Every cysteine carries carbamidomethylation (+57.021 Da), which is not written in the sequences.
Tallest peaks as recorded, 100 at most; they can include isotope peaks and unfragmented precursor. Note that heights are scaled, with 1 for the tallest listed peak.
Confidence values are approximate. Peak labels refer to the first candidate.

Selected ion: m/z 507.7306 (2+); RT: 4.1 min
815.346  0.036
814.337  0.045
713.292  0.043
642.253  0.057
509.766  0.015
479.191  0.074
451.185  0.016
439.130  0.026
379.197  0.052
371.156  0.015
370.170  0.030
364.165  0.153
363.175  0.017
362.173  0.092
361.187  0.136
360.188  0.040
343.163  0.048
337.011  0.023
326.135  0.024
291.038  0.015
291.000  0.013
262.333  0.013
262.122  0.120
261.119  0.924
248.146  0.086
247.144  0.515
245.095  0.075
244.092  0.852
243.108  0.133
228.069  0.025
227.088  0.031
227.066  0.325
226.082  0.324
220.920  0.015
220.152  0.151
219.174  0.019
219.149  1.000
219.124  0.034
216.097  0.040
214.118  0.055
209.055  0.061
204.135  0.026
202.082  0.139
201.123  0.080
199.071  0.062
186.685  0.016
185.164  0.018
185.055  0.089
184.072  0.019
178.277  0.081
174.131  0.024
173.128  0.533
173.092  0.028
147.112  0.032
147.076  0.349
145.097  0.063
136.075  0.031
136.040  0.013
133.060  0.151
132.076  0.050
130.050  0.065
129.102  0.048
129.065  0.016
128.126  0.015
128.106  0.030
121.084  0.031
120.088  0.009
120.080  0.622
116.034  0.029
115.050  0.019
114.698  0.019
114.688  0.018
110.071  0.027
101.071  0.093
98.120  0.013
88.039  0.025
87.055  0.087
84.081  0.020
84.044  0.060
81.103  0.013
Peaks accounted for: 147.112 = y1 +K, 204.135 = y2 +G, 364.165 = y3 +C, 479.191 = y4 +D, 642.253 = y5 +Y, 713.292 = y6 +A, 814.337 = y7 +T, 201.123 = b2 +TV, 129.102 = y1-H2O, 173.128 = a2, 84.081 = imm K-NH3, 88.039 = imm D, 136.075 = imm Y, 174.131 = a2 isotope, 815.346 = y7 isotope
Sequences that fit:
1. TVTAYDCGK (prob. 0.90)
Mods: only the fixed ones
Molecular formula: C42H67N11O16S
Matched intensity: 14%
Backbone bonds with an ion: 7 of 8
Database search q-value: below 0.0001
Termini: one end was not made by the enzyme

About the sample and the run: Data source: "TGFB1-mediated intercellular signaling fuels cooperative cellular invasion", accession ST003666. The material is from Homo sapiens. Sample conditions: material: conditioned medium; strain: follower subpopulation. Peptides were generated by digestion with trypsin. Instrument: Thermo Orbitrap Fusion Lumos Tribrid (fragmentation by HCD).